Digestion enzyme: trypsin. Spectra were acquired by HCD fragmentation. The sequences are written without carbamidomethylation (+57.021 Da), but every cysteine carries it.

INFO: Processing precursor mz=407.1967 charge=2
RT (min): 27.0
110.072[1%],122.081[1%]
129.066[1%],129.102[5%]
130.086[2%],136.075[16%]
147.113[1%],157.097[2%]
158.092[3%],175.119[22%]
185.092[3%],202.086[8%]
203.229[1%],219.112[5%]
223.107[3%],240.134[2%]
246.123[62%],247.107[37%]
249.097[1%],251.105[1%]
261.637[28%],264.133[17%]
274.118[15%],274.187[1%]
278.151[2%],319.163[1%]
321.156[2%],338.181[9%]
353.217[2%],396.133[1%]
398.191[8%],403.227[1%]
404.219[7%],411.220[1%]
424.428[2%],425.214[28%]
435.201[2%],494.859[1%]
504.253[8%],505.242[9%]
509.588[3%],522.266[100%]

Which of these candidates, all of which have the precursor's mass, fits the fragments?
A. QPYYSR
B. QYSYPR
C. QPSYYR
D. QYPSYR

D = QYPSYR.

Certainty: 0.95
Fragment annotation: Y immonium (136.075) | internal PS-CO (157.097) | y1-NH3 (158.092) | y1 (175.119) | internal PS (185.092) | y4++ (261.637) | a2 (264.133) | b2-H2O (274.118) | y2-NH3 (321.156) | y2 (338.181) | precursor-H2O++ (398.191) | y3 (425.214) | y4-H2O (504.253) | y4-NH3 (505.242) | y4 (522.266)